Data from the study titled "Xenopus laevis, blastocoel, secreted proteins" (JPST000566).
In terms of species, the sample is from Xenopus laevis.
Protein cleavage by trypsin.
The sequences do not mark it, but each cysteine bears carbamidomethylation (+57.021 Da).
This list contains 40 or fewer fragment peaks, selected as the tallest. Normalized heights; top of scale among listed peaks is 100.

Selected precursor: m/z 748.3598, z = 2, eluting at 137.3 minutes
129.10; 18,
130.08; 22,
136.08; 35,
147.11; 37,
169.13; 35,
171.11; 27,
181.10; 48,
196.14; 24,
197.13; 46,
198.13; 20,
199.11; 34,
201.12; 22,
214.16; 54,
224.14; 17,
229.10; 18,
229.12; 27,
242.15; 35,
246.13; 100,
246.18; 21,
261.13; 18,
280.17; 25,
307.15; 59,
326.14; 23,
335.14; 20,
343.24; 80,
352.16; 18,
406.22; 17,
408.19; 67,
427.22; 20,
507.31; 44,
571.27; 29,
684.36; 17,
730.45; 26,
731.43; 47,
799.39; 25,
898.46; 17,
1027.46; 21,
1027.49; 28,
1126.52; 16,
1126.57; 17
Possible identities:
- GNPTVEVDLYTCK [99%]
Mods: only the fixed ones
Elemental formula: C64H102N16O23S
Calculated monoisotopic mass: 1494.7024 Da
Mass error: +1.7 ppm
Bond coverage: 9 of 12
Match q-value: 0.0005
Residues whose order the peaks leave open: G1-T4
Identified fragments:
ion	m/z
y3	408.19
y2	307.15
y1	147.11
imm Y	136.08
y4	571.27
y8	1027.49
y6	799.39
y1-NH3	130.08
int(PTVE)	427.22
b4-H2O	352.16
y1-H2O	129.10
y7	898.46
y5	684.36
y9	1126.57